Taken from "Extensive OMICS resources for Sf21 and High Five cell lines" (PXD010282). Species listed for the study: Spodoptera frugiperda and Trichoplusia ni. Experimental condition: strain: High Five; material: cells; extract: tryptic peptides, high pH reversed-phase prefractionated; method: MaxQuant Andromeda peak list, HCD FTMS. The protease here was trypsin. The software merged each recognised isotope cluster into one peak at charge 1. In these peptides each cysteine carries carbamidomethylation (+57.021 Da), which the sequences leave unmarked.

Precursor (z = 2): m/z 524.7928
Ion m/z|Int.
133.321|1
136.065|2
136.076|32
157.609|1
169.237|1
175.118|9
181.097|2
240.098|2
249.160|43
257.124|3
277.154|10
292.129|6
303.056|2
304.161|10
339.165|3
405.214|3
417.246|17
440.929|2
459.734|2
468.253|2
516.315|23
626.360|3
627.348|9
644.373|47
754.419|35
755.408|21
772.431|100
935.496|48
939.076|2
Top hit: IYQQVIER [firm]
Modifications: none; Chemical formula: C47H77N13O14; Monoisotopic mass: 1047.5713 Da; Mass error: -0.2 ppm; Intensity explained: 96%; Bonds covered: 7 of 7; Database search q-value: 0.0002
Assigned peaks: 772.431 y6; 935.496 y7; 644.373 y5; 249.160 a2; 754.419 y6-H2O; 136.076 imm. Y; 516.315 y4; 755.408 y6-NH3; 417.246 y3; 304.161 y2; 277.154 b2; 175.118 y1; 627.348 y5-NH3; 292.129 internal YQ; 257.124 internal QQ; 405.214 b3; 626.360 y5-H2O; 468.253 y7++; 459.734 y7-NH3++